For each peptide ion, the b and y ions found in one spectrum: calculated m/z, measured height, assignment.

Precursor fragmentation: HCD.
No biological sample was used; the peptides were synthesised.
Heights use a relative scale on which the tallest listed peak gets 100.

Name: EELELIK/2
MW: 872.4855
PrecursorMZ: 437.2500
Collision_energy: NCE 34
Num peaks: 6
147.113 100 y1
260.197 79 y2
372.177 12 b3
373.281 53 y3
502.324 3 y4
744.450 18 y6

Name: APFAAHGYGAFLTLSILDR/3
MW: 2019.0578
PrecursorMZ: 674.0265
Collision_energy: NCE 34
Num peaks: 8
175.119 65 y1
516.314 25 y4
603.346 100 y5
603.348 100 y11++
716.430 71 y6
817.478 46 y7
943.442 52 b10
1090.510 38 b11

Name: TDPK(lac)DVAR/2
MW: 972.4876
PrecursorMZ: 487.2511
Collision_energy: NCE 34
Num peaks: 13
175.119 14 y1
217.082 13 b2
246.156 3 y2
314.135 1 b3
330.687 1 y5++
345.224 12 y3
379.214 100 y6++
436.727 2 y7++
460.251 24 y4
514.251 1 b4
660.367 25 y5
757.420 72 y6
872.447 1 y7

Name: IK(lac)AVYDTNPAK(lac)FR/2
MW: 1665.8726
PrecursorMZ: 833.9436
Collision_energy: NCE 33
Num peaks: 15
175.119 27 y1
314.207 59 b2
322.187 9 y2
385.245 58 b3
484.313 8 b4
522.303 5 y3
593.341 3 y4
673.354 5 b11++
690.393 29 y5
804.436 13 y6
905.484 40 y7
1020.511 37 y8
1183.574 89 y9
1282.643 49 y10
1353.680 100 y11

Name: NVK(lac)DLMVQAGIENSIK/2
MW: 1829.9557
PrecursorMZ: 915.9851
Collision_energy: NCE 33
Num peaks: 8
147.113 100 y1
214.119 45 b2
347.229 76 y3
414.235 92 b3
461.272 39 y4
590.314 32 y5
703.398 37 y6
760.420 76 y7

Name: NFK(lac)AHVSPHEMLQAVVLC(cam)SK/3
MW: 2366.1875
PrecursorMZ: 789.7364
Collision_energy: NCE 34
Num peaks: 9
147.113 100 y1
234.145 24 y2
262.119 25 b2
462.235 49 b3
545.775 37 b9++
610.296 50 b10++
796.388 26 b13++
904.492 41 y8
953.484 56 b8

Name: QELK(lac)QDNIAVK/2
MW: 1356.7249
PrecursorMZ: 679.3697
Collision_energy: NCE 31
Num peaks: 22
147.113 100 y1
246.181 44 y2
258.108 73 b2
317.218 77 y3
371.193 40 b3
430.302 9 y4
494.277 48 y8++
521.264 2 b8++
544.345 33 y5
550.819 3 y9++
556.783 2 b9++
571.309 14 b4
606.317 7 b10++
615.340 15 y10++
659.372 42 y6
699.367 2 b5
787.431 96 y7
928.437 6 b7
987.547 45 y8
1100.631 46 y9
1112.558 3 b9
1229.674 2 y10

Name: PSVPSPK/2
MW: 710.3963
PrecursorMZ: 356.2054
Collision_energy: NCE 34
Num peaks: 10
147.113 12 y1
185.092 10 b2
214.629 5 y4++
244.166 100 y2
264.163 1 y5++
284.160 3 b3
331.198 25 y3
381.213 1 b4
428.250 32 y4
527.319 28 y5